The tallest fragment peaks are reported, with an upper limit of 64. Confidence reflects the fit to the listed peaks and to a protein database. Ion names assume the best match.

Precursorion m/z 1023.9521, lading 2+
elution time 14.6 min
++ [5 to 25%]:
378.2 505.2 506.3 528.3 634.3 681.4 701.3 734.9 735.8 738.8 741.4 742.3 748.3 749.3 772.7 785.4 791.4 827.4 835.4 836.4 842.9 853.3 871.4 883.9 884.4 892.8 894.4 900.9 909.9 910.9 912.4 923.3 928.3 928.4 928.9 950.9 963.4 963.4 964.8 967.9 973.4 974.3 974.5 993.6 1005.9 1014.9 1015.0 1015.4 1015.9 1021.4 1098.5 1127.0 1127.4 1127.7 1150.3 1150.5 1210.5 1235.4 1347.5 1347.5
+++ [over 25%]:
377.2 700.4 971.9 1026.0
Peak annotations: 377.2 (y4); 505.2 (y5 +Q); 634.3 (y6 +E); 749.3 (y7 +D); 1347.5 (y13); 967.9 (y19^2+); 700.4 (b7); 912.4 (b9 +PD); 1098.5 (b11 +GE); 971.9 (b19^2+); 894.4 (b9-H2O); 884.4 (a9); 1014.9 (p-H2O^2+); 1015.9 (p-NH3^2+); 378.2 (y4 isotope); 506.3 (y5 isotope); 701.3 (b7 isotope)
Call: LNSKAGEPDGESLDEQPSSS, confident
Elemental formula: C82H131N23O38 | Theoretical neutral mass: 2045.9025 Da | Precursor mass error: -6.3 ppm | Intensity explained: 45% | Backbone bonds with an ion: 9 of 19 | Protein: Cdc42 effector protein 4 (CDC42EP4, Q9H3Q1) | Species: Homo sapiens | Observed mass: 2045.890 Da | Peptide ends: one end was not made by the enzyme | Residues the ladder does not order: N2-E7, P8-D9, G10-E11, S12-L13, P17-S19

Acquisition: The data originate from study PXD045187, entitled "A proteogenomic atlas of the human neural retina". The sample material stems from Homo sapiens. Sample conditions: material: neural retina; clinical group: healthy (no visual impairment). Protease used: chymotrypsin. The mass spectrometer was timsTOF Pro 2. Expect fragment mass errors of up to 0.5 m/z.